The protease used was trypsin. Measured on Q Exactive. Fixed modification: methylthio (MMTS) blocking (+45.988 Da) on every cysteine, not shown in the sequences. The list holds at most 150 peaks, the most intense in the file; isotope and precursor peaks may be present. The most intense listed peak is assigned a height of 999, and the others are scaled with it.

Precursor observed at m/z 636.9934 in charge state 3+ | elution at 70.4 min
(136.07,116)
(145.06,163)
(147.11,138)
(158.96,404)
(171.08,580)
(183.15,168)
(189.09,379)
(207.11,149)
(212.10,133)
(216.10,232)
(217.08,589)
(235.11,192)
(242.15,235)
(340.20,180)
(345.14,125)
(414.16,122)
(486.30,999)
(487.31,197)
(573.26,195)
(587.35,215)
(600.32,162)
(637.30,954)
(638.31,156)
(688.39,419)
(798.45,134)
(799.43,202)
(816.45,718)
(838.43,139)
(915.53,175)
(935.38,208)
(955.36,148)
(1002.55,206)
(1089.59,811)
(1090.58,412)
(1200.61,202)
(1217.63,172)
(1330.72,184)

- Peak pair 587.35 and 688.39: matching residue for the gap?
  The gap equals 101.04 and corresponds to threonine (T), which has a residue mass of 101.05.

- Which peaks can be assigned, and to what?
  147.11 y1
486.30 y4
587.35 y5
688.39 y6
816.45 y7
915.53 y8
1002.55 y9
1089.59 y10
1217.63 y11
1330.72 y12
217.08 b2
345.14 b3
798.45 y7-H2O
799.43 y7-NH3
1200.61 y11-NH3
600.32 y11-H2O++
838.43 y15-NH3++
414.16 b4-H2O
189.09 a2
207.11 int(SF-CO)
212.10 int(PN)
216.10 int(QS)
235.11 int(SF)
242.15 int(LQ)
340.20 int(PNK)
487.31 y4 13C

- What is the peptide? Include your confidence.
  TDQSFLQSSVQTTPNKK
P(correct): 0.99